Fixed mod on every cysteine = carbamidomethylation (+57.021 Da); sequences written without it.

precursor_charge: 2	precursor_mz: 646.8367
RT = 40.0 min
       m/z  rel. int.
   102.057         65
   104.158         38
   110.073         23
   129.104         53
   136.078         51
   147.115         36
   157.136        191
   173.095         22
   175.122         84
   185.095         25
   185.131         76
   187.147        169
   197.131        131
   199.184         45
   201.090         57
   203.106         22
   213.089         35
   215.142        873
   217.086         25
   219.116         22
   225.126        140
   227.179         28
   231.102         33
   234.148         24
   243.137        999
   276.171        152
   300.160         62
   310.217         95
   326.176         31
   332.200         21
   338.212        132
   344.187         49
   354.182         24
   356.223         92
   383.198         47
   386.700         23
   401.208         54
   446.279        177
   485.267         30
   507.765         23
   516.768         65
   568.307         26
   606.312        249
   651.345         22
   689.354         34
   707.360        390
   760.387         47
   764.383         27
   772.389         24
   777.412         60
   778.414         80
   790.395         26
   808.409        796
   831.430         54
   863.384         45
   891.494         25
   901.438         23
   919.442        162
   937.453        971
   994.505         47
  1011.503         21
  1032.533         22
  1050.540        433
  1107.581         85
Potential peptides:
1. ELIETTCAVTR (confidence 75%)
2. ELIETTCGITR (confidence 15%)
Another sequence also explains some of the peaks.
Precursor neutral mass: 1291.659 Da
Labelled peaks for the leading candidate: a1 = 102.057, y1 = 175.122, internal-TT-H2O = 185.095, internal-LI-CO = 199.184, internal-TT = 203.106, internal-ET-H2O = 213.089, a2 = 215.142, b2-H2O = 225.126, internal-LI = 227.179, internal-ET = 231.102, b2 = 243.137, y2 = 276.171, internal-IET-H2O = 326.176, b3-H2O = 338.212, internal-IET = 344.187, y6^2 = 354.182, b3 = 356.223, y4 = 446.279, b4 = 485.267, y9-H2O^2 = 516.768, b5-H2O = 568.307, y5 = 606.312, y6-H2O = 689.354, y6 = 707.360, y7-H2O = 790.395, y7 = 808.409, y8-H2O = 919.442, y8 = 937.453, y9-H2O = 1032.533, y9 = 1050.540

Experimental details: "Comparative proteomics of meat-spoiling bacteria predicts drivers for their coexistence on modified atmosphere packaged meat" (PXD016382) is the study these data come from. Conditions of this sample: material: bacterial cells; medium: meat simulation medium; time: exponential growth phase. Cleavage enzyme: trypsin. These are HCD spectra acquired on Q Exactive HF-X.